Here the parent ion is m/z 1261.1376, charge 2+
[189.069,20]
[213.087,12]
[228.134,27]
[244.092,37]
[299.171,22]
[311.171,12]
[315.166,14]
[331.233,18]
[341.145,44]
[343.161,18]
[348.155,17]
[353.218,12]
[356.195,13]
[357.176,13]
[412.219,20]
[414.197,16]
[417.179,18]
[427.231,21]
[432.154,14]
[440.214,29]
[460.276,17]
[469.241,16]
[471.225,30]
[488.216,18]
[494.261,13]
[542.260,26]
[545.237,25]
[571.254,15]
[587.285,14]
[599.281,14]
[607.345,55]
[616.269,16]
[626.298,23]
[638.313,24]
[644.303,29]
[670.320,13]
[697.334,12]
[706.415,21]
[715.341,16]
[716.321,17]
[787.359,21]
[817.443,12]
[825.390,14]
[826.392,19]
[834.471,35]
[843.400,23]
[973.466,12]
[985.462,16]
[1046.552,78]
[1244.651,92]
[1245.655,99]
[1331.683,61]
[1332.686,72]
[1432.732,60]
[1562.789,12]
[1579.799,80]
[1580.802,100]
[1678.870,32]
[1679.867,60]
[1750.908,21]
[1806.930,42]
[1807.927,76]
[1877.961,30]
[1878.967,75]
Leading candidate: GMLDAGVAGAVFTSPTPDQVFEAIK 0.99
PTMs: none; Chemical formula: C113H177N27O36S; Precursor mass error: +1.4 ppm; Intensity explained: 77%; Backbone bonds with an ion: 17 of 24; Protein match: phosphoenolpyruvate--glycerone phosphotransferase (dhaK, F4LVR8); Protein's organism: Tepidanaerobacter acetatoxydans; Measured neutral mass: 2520.261 Da; Residues the ladder does not order: G1-M2, L3-D4, G9-A10, P15-T16, P17-D18, A23-K25
Annotated peaks:
ion	m/z
b2	189.07
PD internal	213.09
QV internal	228.13
DQ internal	244.09
AGVA internal	299.17
y3	331.23
PDQ internal	341.15
DQV internal	343.16
FEA internal	348.16
LDAG internal	357.18
b4	417.18
PDQV internal	440.21
y4	460.28
b5	488.22
b6	545.24
PDQVF internal	587.29
y5	607.35
b7-H2O	626.30
PTPDQV internal	638.31
b7	644.30
b8-H2O	697.33
y6	706.42
b8	715.34
PDQVFE internal	716.32
y7-NH3	817.44
b10-H2O	825.39
y7	834.47
b10	843.40
y9	1046.55
y11	1244.65
y11 iso1	1245.66
y12	1331.68
y12 iso1	1332.69
y13	1432.73
y14	1579.80
y14 iso1	1580.80
y15	1678.87
y15 iso1	1679.87
y17	1806.93
y17 iso1	1807.93
y18	1877.96

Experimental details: The digest was prepared with trypsin. Setup: Q Exactive, HCD.